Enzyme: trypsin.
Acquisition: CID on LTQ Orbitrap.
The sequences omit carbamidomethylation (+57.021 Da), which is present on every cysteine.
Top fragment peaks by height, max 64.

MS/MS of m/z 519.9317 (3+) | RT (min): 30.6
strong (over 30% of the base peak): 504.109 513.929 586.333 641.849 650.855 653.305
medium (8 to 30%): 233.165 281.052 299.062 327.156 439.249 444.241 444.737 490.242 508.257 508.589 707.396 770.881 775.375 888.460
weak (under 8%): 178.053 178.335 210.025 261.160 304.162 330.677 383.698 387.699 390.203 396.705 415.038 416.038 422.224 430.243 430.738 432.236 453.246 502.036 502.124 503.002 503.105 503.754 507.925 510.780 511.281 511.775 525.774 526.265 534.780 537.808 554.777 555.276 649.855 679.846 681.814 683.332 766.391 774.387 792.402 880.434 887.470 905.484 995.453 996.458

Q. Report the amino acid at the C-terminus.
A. The residue is arginine (R).

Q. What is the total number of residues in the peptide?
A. 12 amino acid residues.

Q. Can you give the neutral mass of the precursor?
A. From (m/z − 1.00728) × 3 we get 1556.773 Da.

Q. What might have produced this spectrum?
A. QAIHIDNIYWER
Chance of being right: 0.99

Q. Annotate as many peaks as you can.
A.
* 513.929 = p-H2O+++
* 653.305 = y4
* 490.242 = y3
* 327.156 = y4++
* 444.737 = b8-NH3++
* 775.375 = b7-NH3
* 888.460 = b8-NH3
* 444.241 = b8-H2O++
* 453.246 = b8++
* 905.484 = b8
* 330.677 = b6-H2O++
* 792.402 = b7
* 304.162 = y2
* 387.699 = b7-H2O++
* 679.846 = y10++
* 880.434 = y6
* 526.265 = b9-NH3++
* 396.705 = b7++
* 766.391 = y5
* 525.774 = b9-H2O++
* 432.236 = b4-H2O
* 887.470 = b8-H2O
* 555.276 = y8++ 13C
* 774.387 = b7-H2O
* 554.777 = y8++
* 383.698 = y5++
* 683.332 = b11-H2O++
* 534.780 = b9++
* 995.453 = y7